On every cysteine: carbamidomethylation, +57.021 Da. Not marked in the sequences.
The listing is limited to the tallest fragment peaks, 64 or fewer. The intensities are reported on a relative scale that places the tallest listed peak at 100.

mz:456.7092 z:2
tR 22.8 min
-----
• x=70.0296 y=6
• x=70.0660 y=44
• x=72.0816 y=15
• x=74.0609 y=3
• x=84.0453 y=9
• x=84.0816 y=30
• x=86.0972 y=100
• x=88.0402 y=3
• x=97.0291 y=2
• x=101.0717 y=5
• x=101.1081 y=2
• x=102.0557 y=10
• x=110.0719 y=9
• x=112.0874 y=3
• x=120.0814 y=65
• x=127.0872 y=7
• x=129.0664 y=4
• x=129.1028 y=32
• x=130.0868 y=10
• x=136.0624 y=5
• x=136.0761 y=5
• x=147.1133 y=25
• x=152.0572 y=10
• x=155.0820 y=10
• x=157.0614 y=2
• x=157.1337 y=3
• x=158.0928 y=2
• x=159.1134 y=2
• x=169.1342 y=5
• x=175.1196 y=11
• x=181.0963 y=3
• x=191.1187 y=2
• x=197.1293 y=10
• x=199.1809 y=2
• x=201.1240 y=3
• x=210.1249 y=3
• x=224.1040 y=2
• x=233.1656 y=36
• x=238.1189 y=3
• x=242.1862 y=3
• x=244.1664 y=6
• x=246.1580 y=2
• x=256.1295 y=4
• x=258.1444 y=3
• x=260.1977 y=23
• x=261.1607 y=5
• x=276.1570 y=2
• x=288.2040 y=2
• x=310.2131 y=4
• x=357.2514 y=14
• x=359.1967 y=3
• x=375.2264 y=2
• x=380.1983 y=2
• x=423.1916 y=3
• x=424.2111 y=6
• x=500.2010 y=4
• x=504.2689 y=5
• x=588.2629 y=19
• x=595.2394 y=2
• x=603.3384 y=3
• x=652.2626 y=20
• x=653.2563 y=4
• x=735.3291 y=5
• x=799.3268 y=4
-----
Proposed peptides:
1) LFGGDM[+15.9949]EK, 99%
Calculated mass: 911.4059 Da | Intensity explained: 60% | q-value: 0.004 | From protein: Rho GTPase-activating protein 4 (ARHGAP4, P98171)
Interpreted peaks: immonium E-H2O at 84.0453 | immonium K-NH3 at 84.0816 | immonium L/I at 86.0972 | immonium D at 88.0402 | immonium K at 101.1081 | immonium E at 102.0557 | immonium F at 120.0814 | y1-H2O at 129.1028 | y1-NH3 at 130.0868 | y1 at 147.1133 | a2 at 233.1656 | y2-H2O at 258.1444 | b2 at 261.1607 | y2 at 276.1570 | y3-CH4SO at 359.1967 | y3 at 423.1916 | y6-CH4SO at 588.2629 | y5 at 595.2394 | y6 at 652.2626 | y7-CH4SO at 735.3291 | y7 at 799.3268

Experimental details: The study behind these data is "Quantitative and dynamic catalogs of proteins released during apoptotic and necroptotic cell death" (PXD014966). organism=Homo sapiens. Urea denaturation and sonication, DTT reduction, iodoacetamide alkylation, LysC/trypsin overnight digestion, C18 StageTip cleanup; label-free LC-MS/MS on Orbitrap instruments. Conditions of this sample: treatment: vehicle (DMSO); time: 7 h; method: label-free. Proteins were cut into peptides with trypsin. Fragmentation mode: HCD.